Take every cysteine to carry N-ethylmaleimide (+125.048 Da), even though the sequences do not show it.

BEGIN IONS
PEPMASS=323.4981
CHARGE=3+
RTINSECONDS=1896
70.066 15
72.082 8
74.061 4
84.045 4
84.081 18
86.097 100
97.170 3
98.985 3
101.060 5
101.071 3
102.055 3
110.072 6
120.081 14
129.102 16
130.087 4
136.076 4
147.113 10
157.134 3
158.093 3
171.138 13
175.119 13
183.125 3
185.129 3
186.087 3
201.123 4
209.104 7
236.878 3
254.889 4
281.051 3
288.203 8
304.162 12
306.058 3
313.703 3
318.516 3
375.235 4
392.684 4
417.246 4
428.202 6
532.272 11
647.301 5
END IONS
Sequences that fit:
1. LAHDLDER | near certain, 98%
Modified residues: none
Chemical formula: C40H65N13O15
Calculated mass: 967.4723 Da
Precursor error: +0.2 ppm
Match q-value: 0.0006
Protein match: RNA-binding protein spenito (nito, Q7KMJ6)
Protein positions: 133-140
Protein's organism: Drosophila melanogaster
Observed mass: 967.472 Da
Stretches of unproven order: L5-D6
Peak assignments:
immonium L/I 86.097
y1 175.119
y2 304.162
y4 532.272
int(AH) 209.104
immonium H 110.072
y7^2+ 428.202
y5 647.301
immonium E-18 84.045
y6^2+ 392.684
y1-17 158.093
b2 185.129
a2 157.134
immonium E 102.055

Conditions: The sample is from Drosophila melanogaster. Sample conditions: strain: S2R+; material: cells; genotype: control knockdown (lacZ dsRNA). The enzyme used for digestion was trypsin. Fragmentation was carried out by HCD, with Q Exactive Plus as the instrument.